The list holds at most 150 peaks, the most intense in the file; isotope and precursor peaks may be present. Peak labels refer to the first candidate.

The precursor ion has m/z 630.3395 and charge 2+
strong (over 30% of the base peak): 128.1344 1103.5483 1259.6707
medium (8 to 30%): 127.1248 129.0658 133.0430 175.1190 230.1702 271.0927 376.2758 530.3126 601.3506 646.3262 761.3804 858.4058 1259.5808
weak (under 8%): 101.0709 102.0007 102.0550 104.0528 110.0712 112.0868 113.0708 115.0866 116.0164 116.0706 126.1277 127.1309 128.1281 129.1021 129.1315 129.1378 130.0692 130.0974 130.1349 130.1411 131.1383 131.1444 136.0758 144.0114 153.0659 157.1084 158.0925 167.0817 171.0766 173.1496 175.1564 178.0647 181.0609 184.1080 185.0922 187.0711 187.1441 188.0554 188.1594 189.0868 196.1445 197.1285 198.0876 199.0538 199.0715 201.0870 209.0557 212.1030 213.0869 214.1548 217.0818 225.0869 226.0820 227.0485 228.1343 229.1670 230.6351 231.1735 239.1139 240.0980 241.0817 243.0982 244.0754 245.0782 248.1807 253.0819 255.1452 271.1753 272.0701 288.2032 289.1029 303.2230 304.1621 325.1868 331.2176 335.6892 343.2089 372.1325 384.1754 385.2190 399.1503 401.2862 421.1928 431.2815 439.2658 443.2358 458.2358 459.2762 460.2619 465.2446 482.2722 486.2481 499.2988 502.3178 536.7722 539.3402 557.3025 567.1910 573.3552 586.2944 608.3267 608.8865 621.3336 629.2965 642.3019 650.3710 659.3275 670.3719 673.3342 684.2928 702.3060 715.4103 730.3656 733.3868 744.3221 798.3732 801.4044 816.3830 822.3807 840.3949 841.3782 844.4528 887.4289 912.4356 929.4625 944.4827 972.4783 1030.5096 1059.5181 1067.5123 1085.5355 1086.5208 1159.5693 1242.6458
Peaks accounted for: 175.1190 = y1 +R | 288.2032 = y2 +I | 499.2988 = y4 +PN | 659.3275 = y5 +C[+57.0215] | 730.3656 = y6 +A | 801.4044 = y7 +A | 929.4625 = y8 +Q | 331.2176 = b1 +[+229.1629]-T | 459.2762 = b2 +Q | 530.3126 = b3 +A | 601.3506 = b4 +A | 761.3804 = b5 +C[+57.0215] | 972.4783 = b7 +PN | 157.1084 = y1-H2O | 158.0925 = y1-NH3 | 271.1753 = y2-NH3 | 385.2190 = y3-NH3 | 482.2722 = y4-NH3 | 642.3019 = y5-NH3 | 912.4356 = y8-NH3 | 303.2230 = a1 | 431.2815 = a2 | 502.3178 = a3 | 573.3552 = a4 | 733.3868 = a5 | 944.4827 = a7 | 621.3336 = precursor-H2O++ | 1259.6707 = precursor | 325.1868 = internal PNI | 372.1325 = internal C[+57.0215]PN | 101.0709 = imm Q | 112.0868 = imm R-NH3 | 133.0430 = imm C(cam) | 230.1702 = cleaved tag | 126.1277 = reporter ion | 127.1248 = reporter ion | 127.1309 = reporter ion | 128.1281 = reporter ion | 128.1344 = reporter ion | 129.1315 = reporter ion | 129.1378 = reporter ion | 130.1349 = reporter ion | 130.1411 = reporter ion | 131.1383 = reporter ion | 131.1444 = reporter ion | 231.1735 = cleaved tag M+1
Proposed peptide: [+229.1629]-TQAAC[+57.0215]PNIR, almost certain, 99%
Calculated monoisotopic mass: 1258.6655 Da; Precursor mass error: -0.8 ppm; Protein: Mucin-5AC (MUC5AC, P98088); Protein positions: 602-610; Taxon: Homo sapiens

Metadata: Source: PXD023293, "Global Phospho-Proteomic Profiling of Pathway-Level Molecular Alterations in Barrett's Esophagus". This one is from Homo sapiens. The sample: material: esophageal biopsy; multiplexed: Barrett's esophagus, paired adjacent normal and non-Barrett's control biopsies. The digesting enzyme was trypsin. Analysis was carried out on Q Exactive HF-X. Fragment m/z values are singly charged equivalents where a charge could be assigned, and as recorded otherwise.